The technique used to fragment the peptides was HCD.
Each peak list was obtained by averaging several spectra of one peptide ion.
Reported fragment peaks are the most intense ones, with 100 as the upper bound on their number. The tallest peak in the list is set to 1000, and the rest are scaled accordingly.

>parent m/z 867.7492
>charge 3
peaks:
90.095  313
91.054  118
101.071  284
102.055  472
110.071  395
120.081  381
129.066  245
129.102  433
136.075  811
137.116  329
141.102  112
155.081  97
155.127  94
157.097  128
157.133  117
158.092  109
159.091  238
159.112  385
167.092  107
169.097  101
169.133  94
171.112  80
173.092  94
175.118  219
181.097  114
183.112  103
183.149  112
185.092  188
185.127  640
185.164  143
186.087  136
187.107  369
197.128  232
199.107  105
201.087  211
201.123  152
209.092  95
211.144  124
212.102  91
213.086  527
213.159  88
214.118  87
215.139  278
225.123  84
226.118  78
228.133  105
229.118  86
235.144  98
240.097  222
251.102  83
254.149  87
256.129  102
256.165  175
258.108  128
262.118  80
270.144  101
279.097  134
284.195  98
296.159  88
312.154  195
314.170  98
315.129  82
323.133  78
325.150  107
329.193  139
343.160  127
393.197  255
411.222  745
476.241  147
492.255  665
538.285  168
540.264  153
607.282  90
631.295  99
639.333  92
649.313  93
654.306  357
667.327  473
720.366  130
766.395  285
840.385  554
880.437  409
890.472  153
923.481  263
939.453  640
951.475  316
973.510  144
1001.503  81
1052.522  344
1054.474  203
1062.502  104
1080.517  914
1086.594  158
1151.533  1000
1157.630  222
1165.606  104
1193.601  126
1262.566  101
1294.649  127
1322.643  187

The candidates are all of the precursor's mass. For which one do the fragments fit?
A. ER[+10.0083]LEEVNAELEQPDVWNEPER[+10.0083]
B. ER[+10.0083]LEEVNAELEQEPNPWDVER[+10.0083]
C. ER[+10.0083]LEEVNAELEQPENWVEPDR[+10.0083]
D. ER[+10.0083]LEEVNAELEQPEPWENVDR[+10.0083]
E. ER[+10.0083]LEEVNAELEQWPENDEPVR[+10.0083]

A - ER[+10.0083]LEEVNAELEQPDVWNEPER[+10.0083].

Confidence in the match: high
What each peak is: 185.127 is y1+ | 314.170 is y2+ | 411.222 is y3+ | 540.264 is y4+ | 654.306 is y5+ | 840.385 is y6+ | 939.453 is y7+ | 1054.474 is y8+ | 1151.533 is y9+ | 296.159 is b2+ | 538.285 is b4+ | 667.327 is b5+ | 766.395 is b6+ | 880.437 is b7+ | 951.475 is b8+ | 476.241 is b8++ | 1080.517 is b9+ | 1193.601 is b10+ | 1322.643 is b11+ | 1262.566 is y10-NH3+ | 631.295 is y10-H2O++ | 649.313 is b5-H2O+ | 1062.502 is b9-H2O+ | 102.055 is a1+ | 639.333 is a5+ | 923.481 is a8+ | 1052.522 is a9+ | 1165.606 is a10+ | 1294.649 is a11+ | 158.092 is int NA-CO | 173.092 is int AE-CO | 185.092 is int PD-CO | 186.087 is int NA | 201.087 is int AE | 201.123 is int EV-CO | 213.086 is int PD | 214.118 is int VN | 226.118 is int QP | 229.118 is int EV | 240.097 is int EQ-H2O | 258.108 is int EQ | 312.154 is int PDV | 315.129 is int NAE | 325.150 is int EVN-H2O | 343.160 is int EVN | 101.071 is immonium Q | 159.091 is immonium W